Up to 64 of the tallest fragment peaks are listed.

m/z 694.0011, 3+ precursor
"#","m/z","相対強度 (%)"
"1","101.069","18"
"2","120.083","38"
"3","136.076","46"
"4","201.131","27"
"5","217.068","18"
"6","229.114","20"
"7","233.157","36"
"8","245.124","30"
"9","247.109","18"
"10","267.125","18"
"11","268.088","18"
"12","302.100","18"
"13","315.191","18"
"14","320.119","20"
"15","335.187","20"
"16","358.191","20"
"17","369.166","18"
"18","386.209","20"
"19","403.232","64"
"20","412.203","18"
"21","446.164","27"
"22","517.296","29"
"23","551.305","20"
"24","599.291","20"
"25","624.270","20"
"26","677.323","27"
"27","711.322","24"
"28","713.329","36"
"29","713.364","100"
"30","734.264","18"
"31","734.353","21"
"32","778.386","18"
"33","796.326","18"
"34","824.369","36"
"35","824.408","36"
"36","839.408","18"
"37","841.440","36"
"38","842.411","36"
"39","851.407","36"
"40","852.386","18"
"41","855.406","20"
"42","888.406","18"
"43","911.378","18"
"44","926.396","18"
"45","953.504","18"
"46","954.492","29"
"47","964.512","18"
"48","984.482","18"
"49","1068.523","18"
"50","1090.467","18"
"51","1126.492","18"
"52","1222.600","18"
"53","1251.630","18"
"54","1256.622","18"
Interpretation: FGFDPFISTNIQYFLDR
Est. probability: 0.90
Chemical formula: C100H138N22O27 | Calculated monoisotopic mass: 2079.0102 Da | Precursor error: -13.8 ppm | Share of listed intensity explained: 30% | Bond coverage: 5 of 16 | Order taken from the database: F1-F6, S8-N10, I11-Q12, Y13-F14, L15-R17
Fragment ions: y3 = 403.232, y5 = 713.364, y7 = 954.492, y10 = 1256.622, b6 = 711.322, b7 = 824.408, y3-NH3 = 386.209, y6-H2O(2+) = 412.203, b11-NH3 = 1222.600, immonium F = 120.083, immonium Y = 136.076

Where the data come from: The sample material stems from Homo sapiens. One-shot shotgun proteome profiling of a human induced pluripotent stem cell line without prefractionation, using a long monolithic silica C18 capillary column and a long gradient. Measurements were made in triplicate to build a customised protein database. Tryptic digest of 4 µg cell lysate injected directly onto a 2 m, 100 µm i.d. monolithic silica C18 capillary column; 8 h gradient at 500 nL/min; TripleTOF 5600. Sample details: strain: 201B7 induced pluripotent stem cell line (passage 32); material: cell lysate tryptic digest. Peptides were produced with trypsin as the protease. For these measurements the instrument was TripleTOF 5600.